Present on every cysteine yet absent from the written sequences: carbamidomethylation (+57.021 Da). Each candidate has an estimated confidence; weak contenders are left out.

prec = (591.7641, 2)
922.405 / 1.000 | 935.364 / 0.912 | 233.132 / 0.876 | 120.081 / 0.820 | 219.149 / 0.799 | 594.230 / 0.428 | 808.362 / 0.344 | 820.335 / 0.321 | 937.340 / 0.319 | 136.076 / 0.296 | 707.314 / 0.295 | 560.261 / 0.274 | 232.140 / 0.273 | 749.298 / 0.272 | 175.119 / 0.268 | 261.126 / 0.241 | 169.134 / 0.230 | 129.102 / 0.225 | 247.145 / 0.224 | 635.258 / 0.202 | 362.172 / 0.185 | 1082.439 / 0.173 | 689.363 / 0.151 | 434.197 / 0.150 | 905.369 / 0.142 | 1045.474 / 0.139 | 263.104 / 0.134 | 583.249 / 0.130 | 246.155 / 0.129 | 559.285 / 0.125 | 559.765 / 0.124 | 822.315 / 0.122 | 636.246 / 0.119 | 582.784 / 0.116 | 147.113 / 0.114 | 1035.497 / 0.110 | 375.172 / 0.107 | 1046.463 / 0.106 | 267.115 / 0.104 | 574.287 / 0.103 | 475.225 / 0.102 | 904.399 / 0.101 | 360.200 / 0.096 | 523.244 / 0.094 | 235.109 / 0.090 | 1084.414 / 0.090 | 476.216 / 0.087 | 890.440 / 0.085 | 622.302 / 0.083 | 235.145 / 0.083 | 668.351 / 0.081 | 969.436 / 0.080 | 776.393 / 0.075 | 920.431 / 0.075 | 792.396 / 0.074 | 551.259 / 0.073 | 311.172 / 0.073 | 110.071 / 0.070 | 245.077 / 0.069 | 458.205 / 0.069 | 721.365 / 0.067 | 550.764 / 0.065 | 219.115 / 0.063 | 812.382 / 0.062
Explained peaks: 175.119 y1, 232.140 y2, 434.197 y4, 594.230 y5, 707.314 y6, 808.362 y7, 922.405 y8, 1035.497 y9, 261.126 b2, 375.172 b3, 476.216 b4, 904.399 y8-H2O, 311.172 b3-CH4SO, 458.205 b4-H2O, 233.132 a2, 559.765 prec-CH4SO^2, 583.249 prec-NH3^2
Proposed peptide: M[Oxidation]INTLCSN[Deamidated]GR
Confidence: 95%
Precursor error: -2.7 ppm; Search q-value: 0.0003

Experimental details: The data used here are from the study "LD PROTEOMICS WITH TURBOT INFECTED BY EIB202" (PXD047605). The sample was prepared from Scophthalmus maximus. The sample: material: liver lipid droplets; time: 48 hours post-injection; treatment: PBS injection (control). Peptides were generated by digestion with trypsin. Fragmentation was carried out by HCD, with Q Exactive HF as the instrument.